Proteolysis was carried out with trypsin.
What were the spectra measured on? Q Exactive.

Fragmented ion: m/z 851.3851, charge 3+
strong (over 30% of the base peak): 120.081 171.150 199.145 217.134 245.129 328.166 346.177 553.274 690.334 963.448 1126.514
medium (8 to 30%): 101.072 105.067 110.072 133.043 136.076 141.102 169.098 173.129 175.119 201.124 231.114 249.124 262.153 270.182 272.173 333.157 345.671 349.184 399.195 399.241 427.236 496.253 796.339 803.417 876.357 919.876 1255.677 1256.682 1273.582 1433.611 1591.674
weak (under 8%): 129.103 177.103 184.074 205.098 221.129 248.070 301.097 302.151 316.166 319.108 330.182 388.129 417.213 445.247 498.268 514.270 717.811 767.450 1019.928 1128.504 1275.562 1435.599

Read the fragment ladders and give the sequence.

The precursor is at m/z 851.3851, its charge is 3+, and its neutral mass is 2551.133 Da.

y series read C-terminus first; origin at water plus a proton (19.018):
y1 175.119: +156.101 = R
y2 262.153: +87.034 = S
y3 349.184: +87.031 = S
y4 496.253: +147.069 = F
y5 553.274: +57.021 = G
y6 690.334: +137.060 = H
y7 803.417: +113.083 = L/I
y8 963.448: +160.031 = C(+57.02)
y9 1126.514: +163.066 = Y
y10 1273.582: +147.068 = F
y11 1433.611: +160.029 = C(+57.02)
y13 1591.674: +158.063 = a gap that could be A + S, or G + T
Gap from the last y ion to MH+: 960.47 = a gap (residues unknown)

With a proton (1.007) as the starting point, the b ladder from the N-terminus reads:
b2 199.145: +198.138 = a gap consistent with V + V
b3 270.182: +71.037 = A

Across the two ladders, b 270.182 to the complement of y 1591.674: 691.29 = a gap (residues unknown)

That gives [gap 198.138]A[gap 691.29][gap 158.063]C[+57.0215]FYC[+57.0215]LHGFSSR; these steps do not settle the rest. Each L may be isoleucine.

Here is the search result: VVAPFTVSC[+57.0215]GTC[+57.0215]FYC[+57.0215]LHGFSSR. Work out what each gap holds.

198.138 Da is VV, whose residues add up to 198.137.
691.29 Da is PFTVSC[+57.0215], whose residues add up to 691.300.
158.063 Da is GT, whose residues add up to 158.069.
Whole peptide: calculated 2551.145 Da, measured 2551.133.

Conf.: 99%
What each peak is: immonium H at 110.072, immonium F at 120.081, immonium C(cam) at 133.043, immonium Y at 136.076, internal AP-CO at 141.102, internal AP at 169.098, a2 at 171.150, internal TV-CO at 173.129, y1 at 175.119, internal GF-CO at 177.103, b2 at 199.145, internal TV at 201.124, internal GF at 205.098, internal PF-CO at 217.134, internal FT-CO at 221.129, internal FT-H2O at 231.114, internal PF at 245.129, internal SC[+57.0215] at 248.070, internal FT at 249.124, y2 at 262.153, b3 at 270.182, internal C[+57.0215]GT-H2O at 301.097, internal APF at 316.166, internal C[+57.0215]GT at 319.108, internal PFT-H2O at 328.166, y6++ at 345.671, internal PFT at 346.177, y3 at 349.184, internal APFT at 417.213, internal PFTV at 445.247, y4 at 496.253, y5 at 553.274, y6 at 690.334, y13++ at 796.339, y7 at 803.417, y14++ at 876.357, y15++ at 919.876, y8 at 963.448, y17++ at 1019.928, y9 at 1126.514, y10 at 1273.582, y11 at 1433.611, y13 at 1591.674